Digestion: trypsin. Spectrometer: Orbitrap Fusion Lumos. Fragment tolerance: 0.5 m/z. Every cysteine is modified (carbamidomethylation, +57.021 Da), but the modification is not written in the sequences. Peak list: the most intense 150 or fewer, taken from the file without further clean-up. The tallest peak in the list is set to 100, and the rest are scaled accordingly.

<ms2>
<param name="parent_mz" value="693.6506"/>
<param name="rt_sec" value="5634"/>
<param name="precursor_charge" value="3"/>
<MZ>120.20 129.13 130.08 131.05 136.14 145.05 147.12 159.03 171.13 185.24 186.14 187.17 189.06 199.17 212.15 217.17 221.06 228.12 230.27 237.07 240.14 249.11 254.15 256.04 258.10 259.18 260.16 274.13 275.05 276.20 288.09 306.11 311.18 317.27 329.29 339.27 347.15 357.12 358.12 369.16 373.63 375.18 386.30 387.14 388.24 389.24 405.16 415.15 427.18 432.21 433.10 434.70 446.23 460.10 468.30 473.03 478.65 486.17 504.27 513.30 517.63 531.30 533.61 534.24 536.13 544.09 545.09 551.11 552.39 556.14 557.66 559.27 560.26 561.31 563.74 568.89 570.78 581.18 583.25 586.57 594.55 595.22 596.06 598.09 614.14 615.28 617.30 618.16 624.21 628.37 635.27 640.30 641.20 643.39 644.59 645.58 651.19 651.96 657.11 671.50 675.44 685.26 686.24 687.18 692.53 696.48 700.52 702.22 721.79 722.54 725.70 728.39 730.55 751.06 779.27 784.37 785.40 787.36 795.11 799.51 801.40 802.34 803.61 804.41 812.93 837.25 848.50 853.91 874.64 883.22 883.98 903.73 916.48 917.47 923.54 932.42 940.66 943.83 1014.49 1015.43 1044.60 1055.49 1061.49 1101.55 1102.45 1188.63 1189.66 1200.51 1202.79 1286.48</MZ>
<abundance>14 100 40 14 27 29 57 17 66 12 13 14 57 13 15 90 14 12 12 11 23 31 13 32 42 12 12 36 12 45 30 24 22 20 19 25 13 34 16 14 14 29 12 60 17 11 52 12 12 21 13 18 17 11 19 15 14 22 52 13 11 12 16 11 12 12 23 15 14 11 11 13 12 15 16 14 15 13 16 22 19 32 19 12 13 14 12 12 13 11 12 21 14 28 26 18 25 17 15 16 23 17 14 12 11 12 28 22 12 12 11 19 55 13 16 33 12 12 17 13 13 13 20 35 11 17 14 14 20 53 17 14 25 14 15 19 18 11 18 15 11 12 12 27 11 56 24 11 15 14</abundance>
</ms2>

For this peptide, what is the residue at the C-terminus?
Lysine (K).

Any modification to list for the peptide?
Reportable modification: yes; phosphorylation on S14.

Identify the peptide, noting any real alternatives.
TDGTFGTLSGKDDS(+79.97)IVEEK (confidence 0.99)

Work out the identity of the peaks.
147.12 y1
276.20 y2
405.16 y3
504.27 y4
617.30 y5
784.37 y6
1014.49 y8
1286.48 y11
700.52 y12(2+)
751.06 y13(2+)
903.73 y16(2+)
217.17 b2
274.13 b3
375.18 b4
129.13 y1-18
801.40 y7-98
916.48 y8-98
1101.55 y10-98
1188.63 y11-98
730.55 y14-98(2+)
883.22 y17-98(2+)
357.12 b4-18
189.06 a2
120.20 imm(F)
785.40 y6+i
917.47 y8-98+i
1102.45 y10-98+i
1189.66 y11-98+i

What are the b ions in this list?
b2, b3 and b4.

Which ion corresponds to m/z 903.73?
The identity of the m/z 903.73 peak is y16(2+): the last 16 residues (TFGTLSGKDDSIVEEK), charge 2+.